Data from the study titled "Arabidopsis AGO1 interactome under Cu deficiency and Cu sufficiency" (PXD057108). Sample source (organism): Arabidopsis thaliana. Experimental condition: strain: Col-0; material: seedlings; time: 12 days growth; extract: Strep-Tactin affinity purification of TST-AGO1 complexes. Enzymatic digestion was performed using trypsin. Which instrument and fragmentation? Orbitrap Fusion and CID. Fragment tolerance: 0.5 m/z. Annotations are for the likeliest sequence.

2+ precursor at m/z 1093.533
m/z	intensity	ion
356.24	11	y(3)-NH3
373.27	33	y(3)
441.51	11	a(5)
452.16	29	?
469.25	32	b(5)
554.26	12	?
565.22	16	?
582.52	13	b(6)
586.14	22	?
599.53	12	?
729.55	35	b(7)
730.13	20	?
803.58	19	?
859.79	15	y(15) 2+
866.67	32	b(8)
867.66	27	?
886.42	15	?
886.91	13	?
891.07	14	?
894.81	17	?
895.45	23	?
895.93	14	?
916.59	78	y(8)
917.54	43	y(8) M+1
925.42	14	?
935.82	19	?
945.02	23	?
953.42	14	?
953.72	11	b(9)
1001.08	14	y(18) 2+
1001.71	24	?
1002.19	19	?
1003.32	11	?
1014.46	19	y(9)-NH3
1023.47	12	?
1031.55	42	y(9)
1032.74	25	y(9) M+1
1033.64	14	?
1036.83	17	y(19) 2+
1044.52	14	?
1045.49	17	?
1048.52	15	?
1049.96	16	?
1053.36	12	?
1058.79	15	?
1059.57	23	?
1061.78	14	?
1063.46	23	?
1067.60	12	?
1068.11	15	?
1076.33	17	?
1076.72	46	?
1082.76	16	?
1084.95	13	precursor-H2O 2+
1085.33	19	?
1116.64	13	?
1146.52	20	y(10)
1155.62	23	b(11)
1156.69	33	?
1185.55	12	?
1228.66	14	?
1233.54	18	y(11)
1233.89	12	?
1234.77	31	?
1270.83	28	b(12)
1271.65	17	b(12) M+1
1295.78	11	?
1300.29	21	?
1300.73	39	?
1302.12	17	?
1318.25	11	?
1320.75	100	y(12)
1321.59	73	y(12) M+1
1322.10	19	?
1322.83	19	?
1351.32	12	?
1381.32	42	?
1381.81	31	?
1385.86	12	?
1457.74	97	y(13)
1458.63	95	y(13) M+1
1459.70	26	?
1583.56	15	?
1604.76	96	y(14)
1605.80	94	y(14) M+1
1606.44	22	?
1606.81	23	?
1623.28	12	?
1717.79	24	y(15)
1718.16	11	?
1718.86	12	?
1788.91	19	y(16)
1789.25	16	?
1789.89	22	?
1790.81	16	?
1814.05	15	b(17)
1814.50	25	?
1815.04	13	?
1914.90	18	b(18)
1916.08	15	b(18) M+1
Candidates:
  NALVAIFHSSDDSNENVTPR	firm, 99%
Modified residues: none | Chemical formula: C92H144N28O34 | Share of listed intensity explained: 49% | Backbone bonds with an ion: 13 of 19 | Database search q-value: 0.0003 | Precursor neutral mass: 2185.051 Da